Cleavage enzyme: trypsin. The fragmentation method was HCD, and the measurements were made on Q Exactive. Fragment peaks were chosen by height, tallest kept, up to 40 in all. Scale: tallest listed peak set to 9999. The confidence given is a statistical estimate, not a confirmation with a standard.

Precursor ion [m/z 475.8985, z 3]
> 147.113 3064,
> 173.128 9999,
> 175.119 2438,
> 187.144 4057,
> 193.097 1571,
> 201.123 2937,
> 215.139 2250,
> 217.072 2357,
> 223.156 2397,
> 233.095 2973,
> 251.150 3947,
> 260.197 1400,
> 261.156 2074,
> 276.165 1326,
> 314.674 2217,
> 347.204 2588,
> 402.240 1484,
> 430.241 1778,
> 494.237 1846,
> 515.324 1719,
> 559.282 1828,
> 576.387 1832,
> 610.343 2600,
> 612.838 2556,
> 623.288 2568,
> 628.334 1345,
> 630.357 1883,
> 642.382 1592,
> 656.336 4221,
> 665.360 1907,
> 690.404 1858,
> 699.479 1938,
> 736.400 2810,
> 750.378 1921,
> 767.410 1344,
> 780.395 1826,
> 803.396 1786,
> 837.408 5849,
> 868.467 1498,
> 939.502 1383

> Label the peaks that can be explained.
y1 +R = 175.12 | y2 +T = 276.17 | y3 +A = 347.20 | y4 +M[Oxidation] = 494.24 | y5 +E = 623.29 | b6 = 656.34 | b7 +F = 803.40 | y4-CH4SO = 430.24 | y5-CH4SO = 559.28

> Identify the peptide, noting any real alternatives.
DGVREVFEM[Oxidation]ATR - near certain
Another precursor seems to contribute: TVATIATHDLGAVR, charge 3, m/z 475.60; its peaks: b2 = 201.12 | y6 = 630.36 | y7 = 767.41 | y8 = 868.47 | y9 = 939.50